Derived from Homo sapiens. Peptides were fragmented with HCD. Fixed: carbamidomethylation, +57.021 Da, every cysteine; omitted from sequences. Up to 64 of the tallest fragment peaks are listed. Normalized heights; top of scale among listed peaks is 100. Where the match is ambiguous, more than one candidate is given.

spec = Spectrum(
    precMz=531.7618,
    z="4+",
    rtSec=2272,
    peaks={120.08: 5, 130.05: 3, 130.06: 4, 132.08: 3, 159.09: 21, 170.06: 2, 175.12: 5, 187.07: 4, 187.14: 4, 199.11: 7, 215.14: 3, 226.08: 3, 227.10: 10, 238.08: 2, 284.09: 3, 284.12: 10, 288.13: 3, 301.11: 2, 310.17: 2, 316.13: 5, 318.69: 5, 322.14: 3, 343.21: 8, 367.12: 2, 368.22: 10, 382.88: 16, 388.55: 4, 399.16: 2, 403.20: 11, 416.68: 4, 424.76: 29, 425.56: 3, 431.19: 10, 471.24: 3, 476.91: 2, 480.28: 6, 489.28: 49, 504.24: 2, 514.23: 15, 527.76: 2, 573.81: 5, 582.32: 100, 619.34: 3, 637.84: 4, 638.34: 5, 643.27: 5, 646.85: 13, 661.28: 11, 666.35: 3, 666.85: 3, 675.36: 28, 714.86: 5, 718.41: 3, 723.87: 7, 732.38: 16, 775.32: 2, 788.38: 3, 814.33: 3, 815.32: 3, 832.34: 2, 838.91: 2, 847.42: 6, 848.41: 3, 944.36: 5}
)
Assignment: PEGFTENGEWEIVHRPAR (confidence 99%)
Calculated monoisotopic mass: 2123.0185 Da
Bonds covered: 13 of 17
Source protein: Acetylcholine receptor subunit delta (CHRND, Q07001)
Position in protein: 202-219
Order not fixed by the main ion series: P1-E2, T5-E6, H14-R15, P16-A17
Fragment annotation:
120.08 immonium F
159.09 immonium W
175.12 y1
187.07 int EG
199.11 a2
227.10 b2
284.12 b3
288.13 int EW-CO
301.11 int ENG
310.17 y5-NH3²⁺
316.13 int EW
318.69 y5²⁺
343.21 y3
368.22 y6²⁺
388.55 y9³⁺
403.20 a4
424.76 y7²⁺
431.19 b4
480.28 y8-H2O²⁺
489.28 y8²⁺
514.23 b5-H2O
573.81 y9-NH3²⁺
582.32 y9²⁺
619.34 y5-NH3
637.84 y10-H2O²⁺
638.34 y10-NH3²⁺
643.27 b6-H2O
646.85 y10²⁺
661.28 b6
666.35 y11-H2O²⁺
666.85 y11-NH3²⁺
675.36 y11²⁺
718.41 y6-NH3
723.87 y12-NH3²⁺
732.38 y12²⁺
775.32 b7
788.38 y13-NH3²⁺
814.33 b8-H2O
815.32 b8-NH3
832.34 b8
838.91 y14-NH3²⁺
847.42 y14²⁺
944.36 b9-NH3